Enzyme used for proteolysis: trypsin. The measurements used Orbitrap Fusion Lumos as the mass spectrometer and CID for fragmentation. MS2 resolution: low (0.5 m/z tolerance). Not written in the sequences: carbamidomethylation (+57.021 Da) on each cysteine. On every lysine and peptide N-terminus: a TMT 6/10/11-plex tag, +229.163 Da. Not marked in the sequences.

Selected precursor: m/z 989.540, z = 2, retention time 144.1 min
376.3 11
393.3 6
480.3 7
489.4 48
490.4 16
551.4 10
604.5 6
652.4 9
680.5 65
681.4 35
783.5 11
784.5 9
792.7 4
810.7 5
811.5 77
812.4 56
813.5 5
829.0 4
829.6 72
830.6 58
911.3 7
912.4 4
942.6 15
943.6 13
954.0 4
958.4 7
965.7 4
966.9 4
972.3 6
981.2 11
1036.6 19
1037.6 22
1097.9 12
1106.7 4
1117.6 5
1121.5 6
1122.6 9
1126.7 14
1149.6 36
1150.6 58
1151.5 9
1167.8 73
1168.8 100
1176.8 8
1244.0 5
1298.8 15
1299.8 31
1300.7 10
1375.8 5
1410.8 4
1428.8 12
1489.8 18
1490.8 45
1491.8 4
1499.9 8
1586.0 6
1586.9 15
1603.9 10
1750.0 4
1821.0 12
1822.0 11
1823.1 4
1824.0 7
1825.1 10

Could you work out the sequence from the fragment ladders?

Taking the precursor at m/z 989.540 with its charge of 2+, we get a neutral mass of 1977.065 Da.

Series: y; read from: C-terminus; start: water plus a proton (19.018):
y1 376.3: +357.3 = K(+229.16)
y2 489.4: +113.1 = L/I
y3 604.5: +115.1 = D
y5 829.6: +225.1 = a gap that fits P + Q (order open)
y6 942.6: +113.0 = L/I
y8 1167.8: +225.2 = a gap that fits P + Q (order open)
y9 1298.8: +131.0 = M
Gap between the last y ion and the whole peptide (MH+): 679.3 = an unassigned stretch

The b-ion series, read from the N-terminus, with a start of 1.007 (one proton):
b1 393.3: +392.3 = Y with the terminal +229.16
b2 480.3: +87.0 = S
b3 551.4: +71.1 = A
b4 680.5: +129.1 = E
b5 811.5: +131.0 = M
b7 1036.6: +225.1 = a gap that fits P + Q (order open)
b8 1149.6: +113.0 = L/I
b? 1489.8: +340.2 = an unassigned stretch
Remaining mass between the last b ion and MH+ - H2O: 470.3 = a gap that fits K(+229.16) + L/I (order open)

Partial sequence: YSAEM[gap 225.1]L[gap 225.1]DLK. Each L may be isoleucine.

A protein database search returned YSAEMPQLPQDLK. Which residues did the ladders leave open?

PQ weighs 225.111, for the gap of 225.1.
PQ weighs 225.111, for the gap of 225.1.
Total: 1977.065 Da calculated, 1977.065 Da from the precursor.

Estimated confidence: very strong, 99%
Identified fragments:
- y1, 376.3
- y2, 489.4
- y3, 604.5
- y5, 829.6
- y6, 942.6
- y8, 1167.8
- y9, 1298.8
- b1, 393.3
- b2, 480.3
- b3, 551.4
- b4, 680.5
- b5, 811.5
- b7, 1036.6
- b8, 1149.6
- b11, 1489.8
- y10-NH3, 1410.8
- a4, 652.4
- a5, 783.5
- y2 13C, 490.4
- b4 13C, 681.4